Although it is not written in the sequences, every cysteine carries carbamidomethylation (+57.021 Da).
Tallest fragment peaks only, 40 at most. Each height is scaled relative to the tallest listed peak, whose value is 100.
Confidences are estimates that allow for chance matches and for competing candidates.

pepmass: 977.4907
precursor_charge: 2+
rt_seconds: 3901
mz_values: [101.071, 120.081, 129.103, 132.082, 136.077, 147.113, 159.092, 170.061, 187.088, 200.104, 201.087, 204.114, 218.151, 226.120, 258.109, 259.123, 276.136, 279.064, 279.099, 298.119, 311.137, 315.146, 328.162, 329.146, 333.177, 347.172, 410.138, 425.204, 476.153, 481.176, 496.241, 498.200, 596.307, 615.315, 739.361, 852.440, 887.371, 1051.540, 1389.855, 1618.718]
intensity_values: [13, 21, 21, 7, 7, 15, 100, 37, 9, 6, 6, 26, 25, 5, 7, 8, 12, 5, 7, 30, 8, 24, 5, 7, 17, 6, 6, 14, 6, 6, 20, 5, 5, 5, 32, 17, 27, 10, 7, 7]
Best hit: WQEALFQAQLGSVYDAK
Confidence in the match: 0.99
Chemical formula: C90H132N22O27
Calculated mass: 1952.9632 Da
Mass error: +1.9 ppm
Intensity explained: 70%
Bond coverage: 8 of 16
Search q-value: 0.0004
Precursor neutral mass: 1952.967 Da
Stretches of unproven order: W1-Q2, E3-Q7, A8-Q9, G11-V13
What each peak is: 101.071 imm Q, 120.081 imm F, 129.103 y1-H2O+, 136.077 imm Y, 147.113 y1+, 159.092 imm W, 200.104 int(QA), 201.087 int(EA), 218.151 y2+, 258.109 int(QE), 276.136 int(FQ), 279.099 int(YD), 298.119 b2-NH3+, 311.137 int(QEA-H2O), 315.146 b2+, 328.162 int(QAQ), 329.146 int(QEA), 333.177 y3+, 347.172 int(FQA), 496.241 y4+, 498.200 b4-NH3+, 739.361 y7+, 852.440 y8+, 1051.540 y10+

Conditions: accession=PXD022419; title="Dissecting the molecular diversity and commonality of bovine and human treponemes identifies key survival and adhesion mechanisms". The proteins underwent trypsin digestion. Mass spectrometer used: Q Exactive.